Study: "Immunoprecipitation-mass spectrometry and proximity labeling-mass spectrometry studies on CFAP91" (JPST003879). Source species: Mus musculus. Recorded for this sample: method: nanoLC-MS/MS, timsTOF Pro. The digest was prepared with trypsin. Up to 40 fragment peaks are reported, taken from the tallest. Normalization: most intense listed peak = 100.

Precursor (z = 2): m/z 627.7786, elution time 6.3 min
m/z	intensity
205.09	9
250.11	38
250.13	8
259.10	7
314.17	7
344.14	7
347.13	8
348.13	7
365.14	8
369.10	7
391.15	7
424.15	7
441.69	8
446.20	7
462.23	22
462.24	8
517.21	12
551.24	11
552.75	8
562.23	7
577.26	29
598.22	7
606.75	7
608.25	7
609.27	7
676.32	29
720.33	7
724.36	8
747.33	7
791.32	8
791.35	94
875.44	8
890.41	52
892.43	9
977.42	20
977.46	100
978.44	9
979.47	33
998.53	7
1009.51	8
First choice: [Carbamidomethyl]-GYSVDVDTEGR (prob. 70%) or none of these (prob. 30%)
Observed mass: 1253.543 Da
Fragment annotation: internal-VDV (314.17); b3-H2O (347.13); b3 (365.14); b4-H2O (446.20); y4 (462.23); y5 (577.26); y6 (676.32); y7 (791.35); y8 (890.41); y9 (977.46)